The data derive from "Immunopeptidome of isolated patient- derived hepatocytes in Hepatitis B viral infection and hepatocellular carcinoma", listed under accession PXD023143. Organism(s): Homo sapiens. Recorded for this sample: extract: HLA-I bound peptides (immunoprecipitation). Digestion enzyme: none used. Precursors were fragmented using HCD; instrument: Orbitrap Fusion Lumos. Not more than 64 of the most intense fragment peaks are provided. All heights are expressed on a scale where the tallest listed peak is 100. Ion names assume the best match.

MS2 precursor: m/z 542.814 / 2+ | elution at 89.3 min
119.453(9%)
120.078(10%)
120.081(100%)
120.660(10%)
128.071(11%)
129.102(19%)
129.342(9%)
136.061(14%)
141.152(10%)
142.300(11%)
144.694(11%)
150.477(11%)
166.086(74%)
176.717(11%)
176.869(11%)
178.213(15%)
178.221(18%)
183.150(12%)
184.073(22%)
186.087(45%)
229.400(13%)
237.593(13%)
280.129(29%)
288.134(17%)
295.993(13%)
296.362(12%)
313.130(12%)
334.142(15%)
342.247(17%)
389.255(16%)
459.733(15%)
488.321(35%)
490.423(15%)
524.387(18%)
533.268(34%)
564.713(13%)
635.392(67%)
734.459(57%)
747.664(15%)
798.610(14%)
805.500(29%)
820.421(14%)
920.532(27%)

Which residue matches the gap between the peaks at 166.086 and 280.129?
Gap of 114.043 observed, consistent with residue mass 114.043 for asparagine (N).

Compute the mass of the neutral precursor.
Taking the proton mass 1.00728 off the m/z and then multiplying by 2 gives 1083.613 Da.

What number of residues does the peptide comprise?
Peptide length = 9 residues.

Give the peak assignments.
  166.086 y1
  280.129 y2
  389.255 b3
  488.321 b4
  635.392 b5
  734.459 b6
  805.500 b7
  334.142 y3-NH3
  186.087 internal AN
  120.081 Imm-F

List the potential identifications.
1. KFLVFVANF, 99%

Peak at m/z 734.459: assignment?
The ion at m/z 734.459 is b6, corresponding to the first 6 residues (KFLVFV), charge 1+.

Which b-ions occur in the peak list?
b3, b4, b5, b6 and b7.

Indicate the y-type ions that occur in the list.
y1 and y2.